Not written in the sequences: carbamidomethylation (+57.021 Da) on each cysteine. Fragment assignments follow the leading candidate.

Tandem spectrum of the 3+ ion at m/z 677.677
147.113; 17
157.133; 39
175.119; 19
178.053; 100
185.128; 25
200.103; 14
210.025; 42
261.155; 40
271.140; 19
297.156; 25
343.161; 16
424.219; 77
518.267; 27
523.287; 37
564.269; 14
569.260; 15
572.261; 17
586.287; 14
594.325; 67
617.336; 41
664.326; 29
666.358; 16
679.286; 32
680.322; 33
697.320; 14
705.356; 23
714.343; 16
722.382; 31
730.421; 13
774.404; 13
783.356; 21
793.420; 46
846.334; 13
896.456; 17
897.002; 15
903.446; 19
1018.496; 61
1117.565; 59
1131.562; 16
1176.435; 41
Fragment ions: 147.113 -> y1, 261.155 -> y2, 424.219 -> y3, 523.287 -> y4, 594.325 -> y5, 722.382 -> y6, 793.420 -> y7, 1018.496 -> y10, 1117.565 -> y11, 185.128 -> b2, 586.287 -> b6, 714.343 -> b7, 705.356 -> y6-NH3, 569.260 -> b6-NH3, 697.320 -> b7-NH3, 783.356 -> b8-H2O, 157.133 -> a2, 200.103 -> internal AQ, 271.140 -> internal AAQ
Proposed sequence: ALTDNAQSLVN[Ammonia-loss]GAAQAVYNK
Certainty: favoured
Precursor neutral mass: 2030.009 Da

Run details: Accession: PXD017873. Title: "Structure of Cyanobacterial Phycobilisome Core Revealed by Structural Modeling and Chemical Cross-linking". The sample derives from Synechocystis sp. PCC 6803 substr. GT-S. Recorded for this sample: treatment: BS3 chemical cross-linking. Peptides were generated by digestion with trypsin. Instrument = Q Exactive HF.